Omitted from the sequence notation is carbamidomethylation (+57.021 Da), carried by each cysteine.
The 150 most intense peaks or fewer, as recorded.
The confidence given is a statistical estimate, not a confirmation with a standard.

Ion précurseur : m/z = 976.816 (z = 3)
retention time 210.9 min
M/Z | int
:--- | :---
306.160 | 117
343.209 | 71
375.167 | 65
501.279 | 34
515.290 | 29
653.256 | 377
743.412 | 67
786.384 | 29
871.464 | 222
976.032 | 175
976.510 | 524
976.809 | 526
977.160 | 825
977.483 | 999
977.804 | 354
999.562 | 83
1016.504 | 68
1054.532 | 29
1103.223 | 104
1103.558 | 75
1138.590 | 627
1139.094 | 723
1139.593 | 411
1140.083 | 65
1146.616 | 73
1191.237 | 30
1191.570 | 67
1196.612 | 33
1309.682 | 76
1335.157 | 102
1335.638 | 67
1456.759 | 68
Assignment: MKDYDPNNPGNILFYFKQEVTAPAR
Confidence: 90%
Modifications: none; Calculated monoisotopic mass: 2927.4276 Da; Explained intensity: 49%; Bond coverage: 11 of 24; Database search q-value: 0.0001; Precursor neutral mass: 2927.426 Da
Fragment ions:
y3: 343.21
b3: 375.17
y5: 515.29
b5: 653.26
y7: 743.41
y8: 871.46
parent+++: 976.81
y9: 999.56
y20++: 1138.59
y20++ iso1: 1139.09
y20++ iso2: 1139.59
y10: 1146.62
y11: 1309.68
y23++: 1335.16
y12: 1456.76

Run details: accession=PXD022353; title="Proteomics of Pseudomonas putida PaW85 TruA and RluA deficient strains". The material is from Pseudomonas putida KT2440. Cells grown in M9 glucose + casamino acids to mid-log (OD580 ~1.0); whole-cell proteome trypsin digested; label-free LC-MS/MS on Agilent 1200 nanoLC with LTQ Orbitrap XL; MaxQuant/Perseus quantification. Recorded for this sample: strain: PaW85 (KT2440 isogenic); material: whole cells; genotype: truA deletion; medium: M9 glucose + casamino acids; time: mid-log phase. Peptides were generated by digestion with trypsin. Acquisition instrument: LTQ Orbitrap XL.